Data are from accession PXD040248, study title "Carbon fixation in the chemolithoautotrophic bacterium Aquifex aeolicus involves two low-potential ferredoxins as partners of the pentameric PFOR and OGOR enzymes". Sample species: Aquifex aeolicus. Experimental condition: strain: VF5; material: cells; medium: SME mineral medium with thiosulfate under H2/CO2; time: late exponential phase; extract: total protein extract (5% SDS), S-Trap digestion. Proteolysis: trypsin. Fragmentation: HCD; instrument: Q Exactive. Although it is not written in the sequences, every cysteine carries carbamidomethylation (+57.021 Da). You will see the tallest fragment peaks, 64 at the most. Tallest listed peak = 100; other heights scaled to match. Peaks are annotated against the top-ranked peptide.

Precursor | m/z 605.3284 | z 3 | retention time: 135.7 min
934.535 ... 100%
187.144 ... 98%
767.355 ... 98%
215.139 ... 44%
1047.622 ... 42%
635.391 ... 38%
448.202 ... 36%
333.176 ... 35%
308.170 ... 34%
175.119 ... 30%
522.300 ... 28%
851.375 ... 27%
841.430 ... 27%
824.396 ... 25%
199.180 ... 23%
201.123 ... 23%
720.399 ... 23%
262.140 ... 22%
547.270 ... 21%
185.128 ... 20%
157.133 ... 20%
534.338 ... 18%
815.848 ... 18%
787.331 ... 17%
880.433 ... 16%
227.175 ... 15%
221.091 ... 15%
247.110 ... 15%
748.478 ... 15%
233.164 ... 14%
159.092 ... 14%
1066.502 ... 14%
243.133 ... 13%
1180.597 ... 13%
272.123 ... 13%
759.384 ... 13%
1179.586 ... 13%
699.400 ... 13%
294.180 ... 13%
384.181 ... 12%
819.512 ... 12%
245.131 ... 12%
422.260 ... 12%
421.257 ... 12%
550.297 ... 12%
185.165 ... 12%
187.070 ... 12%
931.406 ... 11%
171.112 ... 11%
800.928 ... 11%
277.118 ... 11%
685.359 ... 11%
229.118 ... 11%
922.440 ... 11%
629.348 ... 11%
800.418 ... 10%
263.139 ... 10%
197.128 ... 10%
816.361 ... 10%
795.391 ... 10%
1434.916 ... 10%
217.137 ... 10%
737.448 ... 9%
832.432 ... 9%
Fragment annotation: 262.140 -> y(2) +DK; 333.176 -> y(3) +A; 448.202 -> y(4) +D; 547.270 -> y(5) +V; 767.355 -> y(7) +YG; 384.181 -> y(7)(2+); 880.433 -> y(8) +L; 1066.502 -> y(10) +AD; 1179.586 -> y(11) +L; 800.418 -> y(15)(2+); 215.139 -> b(2) +TL; 522.300 -> b(5) +GLH; 635.391 -> b(6) +I; 748.478 -> b(7) +L; 819.512 -> b(8) +A; 934.535 -> b(9) +D; 1047.622 -> b(10) +L; 197.128 -> b(2)-H2O; 187.144 -> a(2); 157.133 -> internal LA-CO; 171.112 -> internal LG; 185.128 -> internal LA; 187.070 -> internal AD; 199.180 -> internal IL-CO; 201.123 -> internal DL-CO; 221.091 -> internal YG; 227.175 -> internal IL; 229.118 -> internal DL; 272.123 -> internal GVD; 308.170 -> internal GLH; 421.257 -> internal LGLH; 1180.597 -> y(11) M+1
Peptide call: TLGLHILADLYGVDADK
Estimated confidence: near certain, 99%
Formula: C82H132N20O26
Error: +0.7 ppm
Matched intensity: 66%
Bond coverage: 11 of 16
Source protein: S-adenosylmethionine decarboxylase proenzyme (speH, O66615)
Location: 4-20
Neutral mass: 1812.963 Da
Residues the ladder does not order: T1-L2, G3-H5, Y11-G12, D16-K17